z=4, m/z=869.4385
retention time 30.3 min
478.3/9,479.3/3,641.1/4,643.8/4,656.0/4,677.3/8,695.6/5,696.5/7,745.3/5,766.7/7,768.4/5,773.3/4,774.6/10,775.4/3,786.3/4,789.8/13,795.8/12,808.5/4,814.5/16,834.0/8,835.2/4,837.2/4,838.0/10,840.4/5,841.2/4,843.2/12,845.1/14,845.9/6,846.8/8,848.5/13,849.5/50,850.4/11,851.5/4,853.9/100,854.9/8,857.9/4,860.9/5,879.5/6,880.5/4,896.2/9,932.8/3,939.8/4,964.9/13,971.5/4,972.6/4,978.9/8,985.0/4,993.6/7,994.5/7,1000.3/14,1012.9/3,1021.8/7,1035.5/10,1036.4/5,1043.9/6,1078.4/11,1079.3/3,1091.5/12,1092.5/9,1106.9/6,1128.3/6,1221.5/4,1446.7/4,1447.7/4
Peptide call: (tmt)-SNNVEM(ox)DWVLK(tmt)HTGPNSPDTANDGFVR (almost certain, 99%)
Chemical formula: C144[13C]8H234N40[15N]2O49S
Backbone bonds with an ion: 12 of 26
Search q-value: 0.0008
From protein: Heterogeneous nuclear ribonucleoprotein H (HNRNPH1, P31943)
Protein positions: 88-114
Precursor neutral mass: 3473.725 Da
Assignments: y4 at 478.3, y4 13C at 479.3, y13^2 at 695.6, b5 at 773.3, y15^2 at 774.6, b17^3 at 795.8, y20^3 at 814.5, y16^2 at 843.2, y8 at 879.5, y8 13C at 880.5, b11^2 at 896.2, b12^2 at 964.9, y17^2 at 1021.8, b7 at 1035.5, b7 13C at 1036.4, y18^2 at 1078.4, y10 at 1091.5, y10 13C at 1092.5, b8 at 1221.5, y14 at 1446.7, y14 13C at 1447.7

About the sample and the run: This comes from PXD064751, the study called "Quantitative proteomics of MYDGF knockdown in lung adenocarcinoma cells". organism=Homo sapiens. The peptides result from digestion with trypsin. Data were collected with CID fragmentation on Orbitrap Fusion Lumos. Low-resolution MS/MS; allow 0.5 m/z on fragment masses.